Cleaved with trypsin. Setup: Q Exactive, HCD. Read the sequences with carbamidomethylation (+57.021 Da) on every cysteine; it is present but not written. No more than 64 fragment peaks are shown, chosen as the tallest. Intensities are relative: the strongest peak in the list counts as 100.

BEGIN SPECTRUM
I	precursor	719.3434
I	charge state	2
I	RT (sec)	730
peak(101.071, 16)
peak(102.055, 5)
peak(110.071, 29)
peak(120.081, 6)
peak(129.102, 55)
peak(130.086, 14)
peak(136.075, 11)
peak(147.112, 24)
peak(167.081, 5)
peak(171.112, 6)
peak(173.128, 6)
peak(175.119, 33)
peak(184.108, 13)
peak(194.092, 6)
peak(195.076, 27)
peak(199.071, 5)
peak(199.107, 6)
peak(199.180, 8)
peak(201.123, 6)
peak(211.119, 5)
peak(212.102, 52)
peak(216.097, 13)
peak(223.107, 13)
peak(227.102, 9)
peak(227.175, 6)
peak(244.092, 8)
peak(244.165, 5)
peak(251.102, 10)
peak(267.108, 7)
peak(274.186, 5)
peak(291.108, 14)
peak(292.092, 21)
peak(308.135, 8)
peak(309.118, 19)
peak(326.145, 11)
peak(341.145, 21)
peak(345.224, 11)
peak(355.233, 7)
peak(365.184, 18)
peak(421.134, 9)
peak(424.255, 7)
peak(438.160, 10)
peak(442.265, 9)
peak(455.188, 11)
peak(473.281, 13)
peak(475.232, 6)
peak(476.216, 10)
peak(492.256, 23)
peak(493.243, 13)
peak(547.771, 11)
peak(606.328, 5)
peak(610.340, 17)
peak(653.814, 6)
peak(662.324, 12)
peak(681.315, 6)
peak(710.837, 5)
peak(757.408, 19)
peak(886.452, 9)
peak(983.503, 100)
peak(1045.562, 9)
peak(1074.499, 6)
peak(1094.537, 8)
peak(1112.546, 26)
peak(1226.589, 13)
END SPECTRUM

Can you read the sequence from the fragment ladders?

A neutral mass of 1436.672 Da follows from the precursor at m/z 719.3434 with charge 2+.

y series from the C-terminal end, starting value H2O + H+ (19.018):
y1 175.119: +156.101 = R
y2 274.186: +99.067 = V
y3 345.224: +71.038 = A
y4 473.281: +128.057 = Q
y5 610.340: +137.059 = H
y6 757.408: +147.068 = F
y7 886.452: +129.044 = E
y8 983.503: +97.051 = P
y9 1112.546: +129.043 = E
y10 1226.589: +114.043 = N
Interval from the last y ion to the full peptide (MH+): 211.09 = a gap that fits N + P (order open)

b series (read from the N-terminus; start 1.007, a proton):
b2 212.102: +211.095 = a gap that fits N + P (order open)
b3 326.145: +114.043 = N
b4 455.188: +129.043 = E

Partial sequence: [211.095]NEPEFHQAVR.

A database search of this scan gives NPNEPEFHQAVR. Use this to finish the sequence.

NP weighs 211.096, for the gap of 211.095.
Whole peptide: calculated 1436.680 Da, measured 1436.672.

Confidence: 90%
Assignments:
* 101.071 = imm(Q)
* 102.055 = imm(E)
* 110.071 = imm(H)
* 120.081 = imm(F)
* 171.112 = internal-AV
* 175.119 = y1
* 184.108 = a2
* 194.092 = b2-H2O
* 195.076 = b2-NH3
* 199.107 = internal-EP-CO
* 212.102 = b2
* 216.097 = internal-NE-CO
* 227.102 = internal-EP
* 244.092 = internal-NE
* 274.186 = y2
* 308.135 = b3-H2O
* 309.118 = b3-NH3
* 326.145 = b3
* 341.145 = internal-PNE
* 345.224 = y3
* 438.160 = b4-NH3
* 455.188 = b4
* 473.281 = y4
* 492.256 = y8++
* 547.771 = y9-H2O++
* 610.340 = y5
* 653.814 = y11-NH3++
* 662.324 = y11++
* 710.837 = precursor-NH3++
* 757.408 = y6
* 886.452 = y7
* 983.503 = y8
* 1094.537 = y9-H2O
* 1112.546 = y9
* 1226.589 = y10